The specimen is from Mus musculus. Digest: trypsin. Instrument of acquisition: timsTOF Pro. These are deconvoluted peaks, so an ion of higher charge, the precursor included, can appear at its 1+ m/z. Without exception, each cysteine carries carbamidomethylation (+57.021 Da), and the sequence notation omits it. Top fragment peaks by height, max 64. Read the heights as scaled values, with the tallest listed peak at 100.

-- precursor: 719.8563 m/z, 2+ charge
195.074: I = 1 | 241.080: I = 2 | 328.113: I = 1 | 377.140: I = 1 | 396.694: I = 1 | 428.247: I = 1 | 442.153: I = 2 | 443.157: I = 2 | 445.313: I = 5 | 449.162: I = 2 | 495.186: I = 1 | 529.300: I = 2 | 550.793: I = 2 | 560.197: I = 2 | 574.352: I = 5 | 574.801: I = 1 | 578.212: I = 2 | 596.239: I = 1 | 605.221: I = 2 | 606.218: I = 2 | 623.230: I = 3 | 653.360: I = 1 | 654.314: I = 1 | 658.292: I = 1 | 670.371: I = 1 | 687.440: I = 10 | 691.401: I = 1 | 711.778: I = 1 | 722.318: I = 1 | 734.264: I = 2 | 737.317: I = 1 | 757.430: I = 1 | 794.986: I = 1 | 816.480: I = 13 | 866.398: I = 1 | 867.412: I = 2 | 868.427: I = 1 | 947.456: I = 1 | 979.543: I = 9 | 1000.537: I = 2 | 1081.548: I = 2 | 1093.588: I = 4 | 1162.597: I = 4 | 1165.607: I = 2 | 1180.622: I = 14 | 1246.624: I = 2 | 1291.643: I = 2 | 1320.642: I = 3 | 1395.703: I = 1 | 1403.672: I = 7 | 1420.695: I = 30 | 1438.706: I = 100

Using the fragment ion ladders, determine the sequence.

Precursor record: m/z 719.8563 | charge 2+ | neutral mass 1437.698 Da.

y series | from C-terminus | start H2O + H+ (19.018):
y ion 445.313: +426.295 = unidentified residues
y ion 574.352: +129.039 = E
y ion 687.440: +113.088 = L/I
y ion 816.480: +129.040 = E
y ion 979.543: +163.063 = Y
y ion 1093.588: +114.045 = N
y ion 1180.622: +87.034 = S
From: last y ion; to: whole peptide (MH+); difference: 258.08 = possibly E + E

These singly charged ions give only part of the sequence: <gap 258.08>SNYELE<gap 426.295>. Each L may be isoleucine.

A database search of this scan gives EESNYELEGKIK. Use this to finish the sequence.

258.08 Da is EE, whose residues add up to 258.085.
426.295 Da is GKIK, whose residues add up to 426.295.
Total: 1437.699 Da calculated, 1437.698 Da from the precursor.

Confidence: 99%
Ion assignments: b2-H2O = 241.080, b3-H2O = 328.113, internal LEGK = 428.247, b4-H2O = 442.153, y4 = 445.313, y5 = 574.352, b5-H2O = 605.221, b5 = 623.230, y6 = 687.440, b6-H2O = 734.264, y7 = 816.480, y8 = 979.543, y9 = 1093.588, y10 = 1180.622, y11-H2O = 1291.643, precursor = 1438.706